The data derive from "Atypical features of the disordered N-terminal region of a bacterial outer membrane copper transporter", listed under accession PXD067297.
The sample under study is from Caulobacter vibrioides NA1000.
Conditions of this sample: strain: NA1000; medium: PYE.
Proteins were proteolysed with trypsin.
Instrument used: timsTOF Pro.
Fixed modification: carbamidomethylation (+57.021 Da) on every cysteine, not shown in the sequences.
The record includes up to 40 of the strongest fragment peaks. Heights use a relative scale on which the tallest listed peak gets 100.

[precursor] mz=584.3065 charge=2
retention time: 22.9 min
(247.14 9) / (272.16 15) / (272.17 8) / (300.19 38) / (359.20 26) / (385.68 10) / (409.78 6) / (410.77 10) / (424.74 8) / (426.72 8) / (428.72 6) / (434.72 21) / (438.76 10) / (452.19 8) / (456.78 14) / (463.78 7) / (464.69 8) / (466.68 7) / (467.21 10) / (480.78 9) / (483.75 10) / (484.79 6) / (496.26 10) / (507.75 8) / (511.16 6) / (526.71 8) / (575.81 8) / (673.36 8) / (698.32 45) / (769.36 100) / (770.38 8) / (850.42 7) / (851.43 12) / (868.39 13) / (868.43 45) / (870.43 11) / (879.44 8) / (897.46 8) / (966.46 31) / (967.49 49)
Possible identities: {"SIVVADSHSPR": 0.99}
Elemental formula: C49H82N16O17 | Calculated mass: 1166.6044 Da | Precursor mass error: -5.1 ppm | Share of listed intensity explained: 55% | Backbone bonds with an ion: 7 of 10 | Source protein: Small ribosomal subunit protein bS16 (rpsP, B8GVS9) | Measured neutral mass: 1166.598 Da | Cleavage: one end was not made by the enzyme | Stretches of unproven order: S1-I2, D6-S7, P10-R11
Peaks accounted for:
(247.14 9) [n/a] / (272.16 15) [n/a] / (272.17 8) [y2] / (300.19 38) [b3] / (359.20 26) [y3] / (385.68 10) [n/a] / (409.78 6) [n/a] / (410.77 10) [n/a] / (424.74 8) [n/a] / (426.72 8) [n/a] / (428.72 6) [n/a] / (434.72 21) [y8++] / (438.76 10) [n/a] / (452.19 8) [n/a] / (456.78 14) [n/a] / (463.78 7) [n/a] / (464.69 8) [n/a] / (466.68 7) [n/a] / (467.21 10) [n/a] / (480.78 9) [n/a] / (483.75 10) [n/a] / (484.79 6) [n/a] / (496.26 10) [y4] / (507.75 8) [n/a] / (511.16 6) [n/a] / (526.71 8) [n/a] / (575.81 8) [n/a] / (673.36 8) [n/a] / (698.32 45) [y6] / (769.36 100) [y7] / (770.38 8) [n/a] / (850.42 7) [y8-H2O] / (851.43 12) [n/a] / (868.39 13) [n/a] / (868.43 45) [y8] / (870.43 11) [n/a] / (879.44 8) [n/a] / (897.46 8) [n/a] / (966.46 31) [n/a] / (967.49 49) [y9]